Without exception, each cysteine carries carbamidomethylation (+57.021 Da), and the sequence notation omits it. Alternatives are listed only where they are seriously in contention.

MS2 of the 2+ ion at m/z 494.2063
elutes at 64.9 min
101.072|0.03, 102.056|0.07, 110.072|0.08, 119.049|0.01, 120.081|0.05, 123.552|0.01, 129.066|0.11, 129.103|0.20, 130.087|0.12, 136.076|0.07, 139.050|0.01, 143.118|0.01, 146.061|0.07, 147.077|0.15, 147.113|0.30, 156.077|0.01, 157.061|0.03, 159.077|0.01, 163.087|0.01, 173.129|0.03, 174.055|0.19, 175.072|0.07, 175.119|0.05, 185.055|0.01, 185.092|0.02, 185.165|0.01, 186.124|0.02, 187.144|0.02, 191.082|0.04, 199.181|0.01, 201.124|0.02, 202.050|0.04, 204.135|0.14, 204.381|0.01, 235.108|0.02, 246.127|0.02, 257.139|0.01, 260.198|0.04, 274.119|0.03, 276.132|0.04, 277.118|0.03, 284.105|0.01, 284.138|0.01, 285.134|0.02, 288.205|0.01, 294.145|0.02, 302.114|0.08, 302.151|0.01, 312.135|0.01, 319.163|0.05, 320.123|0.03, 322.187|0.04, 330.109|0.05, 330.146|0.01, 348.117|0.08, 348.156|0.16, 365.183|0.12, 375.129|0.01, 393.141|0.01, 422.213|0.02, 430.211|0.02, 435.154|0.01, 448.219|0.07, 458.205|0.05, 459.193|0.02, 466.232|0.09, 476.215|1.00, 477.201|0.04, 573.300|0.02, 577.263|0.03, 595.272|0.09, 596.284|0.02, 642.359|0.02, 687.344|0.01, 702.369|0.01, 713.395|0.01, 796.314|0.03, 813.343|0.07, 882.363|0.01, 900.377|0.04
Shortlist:
- SSW(diox)EFDGK 90%
PTMs: dioxidation on W3
Elemental formula: C43H58N10O17
Theoretical neutral mass: 986.3981 Da
Precursor mass error: -0.1 ppm
Matched intensity: 36%
Cleavages seen: 7 of 7
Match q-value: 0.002
From protein: Titin (TTN, Q8WZ42)
Order not shown by the fragments: none
Peaks accounted for: immonium E at 102.06 | immonium F at 120.08 | y1-H2O+ at 129.10 | y1-NH3+ at 130.09 | a2+ at 147.08 | y1+ at 147.11 | b2-H2O+ at 157.06 | b2+ at 175.07 | y2-H2O+ at 186.12 | y2+ at 204.14 | y3+ at 319.16 | int FDG at 320.12 | b3-H2O+ at 375.13 | b3+ at 393.14 | int SW(diox)E at 435.15 | y4-H2O+ at 448.22 | y4+ at 466.23 | y5-H2O+ at 577.26 | y5+ at 595.27 | y6-NH3+ at 796.31 | y6+ at 813.34 | y7-H2O+ at 882.36 | y7+ at 900.38

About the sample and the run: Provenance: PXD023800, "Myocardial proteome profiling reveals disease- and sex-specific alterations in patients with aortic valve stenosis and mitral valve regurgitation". The sample is from Homo sapiens. Protease used: trypsin. Fragmentation used: HCD.